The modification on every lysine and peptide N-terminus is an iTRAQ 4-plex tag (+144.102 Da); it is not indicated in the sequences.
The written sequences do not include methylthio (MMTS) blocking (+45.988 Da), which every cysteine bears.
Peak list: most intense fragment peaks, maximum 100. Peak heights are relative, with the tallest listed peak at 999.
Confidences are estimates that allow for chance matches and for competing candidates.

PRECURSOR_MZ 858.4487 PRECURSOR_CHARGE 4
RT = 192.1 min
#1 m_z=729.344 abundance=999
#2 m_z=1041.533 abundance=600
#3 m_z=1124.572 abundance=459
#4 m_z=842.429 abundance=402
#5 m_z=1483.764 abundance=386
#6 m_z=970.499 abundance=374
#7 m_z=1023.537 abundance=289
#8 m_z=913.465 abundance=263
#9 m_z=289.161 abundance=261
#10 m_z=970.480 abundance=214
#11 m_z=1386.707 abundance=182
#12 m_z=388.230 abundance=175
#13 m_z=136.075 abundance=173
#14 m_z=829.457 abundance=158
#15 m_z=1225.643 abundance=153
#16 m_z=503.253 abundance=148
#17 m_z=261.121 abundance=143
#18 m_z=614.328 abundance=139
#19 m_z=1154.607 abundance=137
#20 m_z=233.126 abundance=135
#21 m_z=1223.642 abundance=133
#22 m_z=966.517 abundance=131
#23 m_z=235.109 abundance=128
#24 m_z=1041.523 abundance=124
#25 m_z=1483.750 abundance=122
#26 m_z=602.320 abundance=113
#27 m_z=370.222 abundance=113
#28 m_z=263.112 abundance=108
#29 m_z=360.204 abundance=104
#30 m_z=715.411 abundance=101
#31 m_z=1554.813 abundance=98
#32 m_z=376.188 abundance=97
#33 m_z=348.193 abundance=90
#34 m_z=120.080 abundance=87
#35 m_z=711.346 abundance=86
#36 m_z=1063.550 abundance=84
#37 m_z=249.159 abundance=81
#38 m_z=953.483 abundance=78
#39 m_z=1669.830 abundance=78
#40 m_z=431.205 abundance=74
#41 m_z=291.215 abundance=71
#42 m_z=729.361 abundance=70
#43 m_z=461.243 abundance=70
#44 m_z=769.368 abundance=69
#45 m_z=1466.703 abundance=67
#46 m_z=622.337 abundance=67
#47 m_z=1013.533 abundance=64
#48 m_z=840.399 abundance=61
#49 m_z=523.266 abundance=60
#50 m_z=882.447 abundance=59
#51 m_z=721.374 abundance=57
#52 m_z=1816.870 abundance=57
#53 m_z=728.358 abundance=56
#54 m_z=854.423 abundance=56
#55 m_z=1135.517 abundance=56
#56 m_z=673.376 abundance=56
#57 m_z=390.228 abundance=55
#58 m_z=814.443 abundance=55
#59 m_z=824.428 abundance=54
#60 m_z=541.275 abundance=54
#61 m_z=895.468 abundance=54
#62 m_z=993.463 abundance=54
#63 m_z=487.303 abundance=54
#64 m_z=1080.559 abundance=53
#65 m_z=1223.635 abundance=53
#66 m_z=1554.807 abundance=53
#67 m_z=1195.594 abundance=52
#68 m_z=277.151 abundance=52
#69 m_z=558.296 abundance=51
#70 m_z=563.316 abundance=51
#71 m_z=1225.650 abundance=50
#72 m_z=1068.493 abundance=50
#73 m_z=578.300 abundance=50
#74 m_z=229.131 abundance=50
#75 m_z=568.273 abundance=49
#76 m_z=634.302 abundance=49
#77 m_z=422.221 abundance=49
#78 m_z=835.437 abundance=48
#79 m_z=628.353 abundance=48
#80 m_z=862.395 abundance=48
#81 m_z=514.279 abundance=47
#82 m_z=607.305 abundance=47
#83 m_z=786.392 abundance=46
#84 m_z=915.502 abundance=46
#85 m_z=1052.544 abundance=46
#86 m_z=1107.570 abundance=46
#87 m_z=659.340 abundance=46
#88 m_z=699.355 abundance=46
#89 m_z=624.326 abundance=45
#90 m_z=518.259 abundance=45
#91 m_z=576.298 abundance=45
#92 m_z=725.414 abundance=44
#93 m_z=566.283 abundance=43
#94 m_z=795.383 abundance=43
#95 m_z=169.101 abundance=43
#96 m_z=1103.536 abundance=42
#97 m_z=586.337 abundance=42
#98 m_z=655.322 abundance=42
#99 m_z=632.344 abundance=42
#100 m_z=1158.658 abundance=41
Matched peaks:
- 289.161: y(3) +GGR
- 503.253: y(5) +VD
- 602.320: y(6) +V
- 715.411: y(7) +L
- 829.457: y(8) +N
- 966.517: y(9) +H
- 1023.537: y(10) +G
- 1124.572: y(11) +T
- 1223.642: y(12) +V
- 1386.707: y(13) +Y
- 1483.764: y(14) +P
- 1554.807: y(15) +A
- 1669.830: y(16) +D
- 1816.870: y(17) +F
- 388.230: b(3) +VGS
- 614.328: b(5) +PE
- 729.361: b(6) +D
- 842.429: b(7) +I
- 913.465: b(8) +A
- 970.499: b(9) +G
- 1041.533: b(10) +A
- 1154.607: b(11) +I
- 1225.650: b(12) +A
- 1107.570: y(11)-17
- 1013.533: y(19)-17(2+)
- 370.222: b(3)-18
- 711.346: b(6)-18
- 824.428: b(7)-18
- 895.468: b(8)-18
- 814.443: a(7)
- 233.126: int(PY-28)
- 235.109: int(AY)
- 249.159: int(YL-28)
- 261.121: int(PY)
- 277.151: int(YL)
- 348.193: int(IAY)
- 376.188: int(LFD)
- 518.259: int(PYVTG)
- 655.322: int(PYVTGH)
- 120.080: imm(F)
- 136.075: imm(Y)
Assignment: VGSPEDIAGAIAYLLFDAPYVTGHNLVVDGGR - 0.99
Mods: only the fixed ones; Molecular formula: C153[13C]3H240N39[15N]O47; Calculated mass: 3429.7691 Da; Mass error: -1.0 ppm; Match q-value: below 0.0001; Protein: Pteridine reductase (DN052_07540, A0A2W1K7W8); Residues: 212-243; Organism: Acidithiobacillus ferrooxidans; Measured neutral mass: 3429.766 Da; Residues whose order the peaks leave open: V1-S3, P4-E5, Y13-L15, V28-D29, G30-R32

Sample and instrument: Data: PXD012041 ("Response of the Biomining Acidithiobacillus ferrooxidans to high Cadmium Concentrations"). The sample was obtained from Acidithiobacillus ferrooxidans ATCC 53993. Recorded for this sample: strain: ATCC 53993; material: cells; itraq mix: control (114), adapted to 100 mM CdSO4 (115), 60 min shock in 75 mM CdSO4 (116). Proteins were digested with trypsin. The peptides were measured on TripleTOF 5600.